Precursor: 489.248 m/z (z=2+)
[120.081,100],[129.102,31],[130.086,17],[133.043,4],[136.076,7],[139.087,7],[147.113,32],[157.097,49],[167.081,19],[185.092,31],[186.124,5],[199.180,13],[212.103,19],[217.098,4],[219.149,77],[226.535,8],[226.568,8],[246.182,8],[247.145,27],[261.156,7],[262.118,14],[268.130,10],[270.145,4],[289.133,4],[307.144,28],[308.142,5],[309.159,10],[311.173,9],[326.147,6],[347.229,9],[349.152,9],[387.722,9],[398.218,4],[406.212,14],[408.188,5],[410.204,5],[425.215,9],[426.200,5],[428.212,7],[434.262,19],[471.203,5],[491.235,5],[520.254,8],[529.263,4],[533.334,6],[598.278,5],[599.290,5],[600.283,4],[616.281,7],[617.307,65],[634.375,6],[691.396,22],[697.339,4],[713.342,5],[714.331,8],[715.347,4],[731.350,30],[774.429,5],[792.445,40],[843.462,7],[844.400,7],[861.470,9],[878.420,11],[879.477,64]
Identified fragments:
mz,ion
147.113,y1
307.144,y2
406.212,y3
520.254,y4
617.307,y5
309.159,y5^2
731.350,y6
878.420,y7
247.145,b2
129.102,y1-H2O
130.086,y1-NH3
289.133,y2-H2O
600.283,y5-NH3
714.331,y6-NH3
219.149,a2
212.103,int NP
262.118,int FN
311.173,int PNV
326.147,int NPN
425.215,int NPNV
471.203,int PNVC[Carbamidomethyl]
120.081,imm F
133.043,imm C(cam)
Peptide call: VFNPNVC[Carbamidomethyl]K - 0.99
Intensity explained: 54%
Backbone bonds with an ion: 7 of 7
Organism: Fervidobacterium pennivorans
Cleavage: one end was not made by the enzyme
Order taken from the database: none

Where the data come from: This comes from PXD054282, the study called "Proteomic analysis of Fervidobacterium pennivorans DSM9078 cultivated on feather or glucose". The sample material stems from Fervidobacterium pennivorans DSM 9078. Sample conditions: strain: DSM 9078; genome: CP003260. The proteins were cleaved with trypsin. Measured on Orbitrap Exploris 480.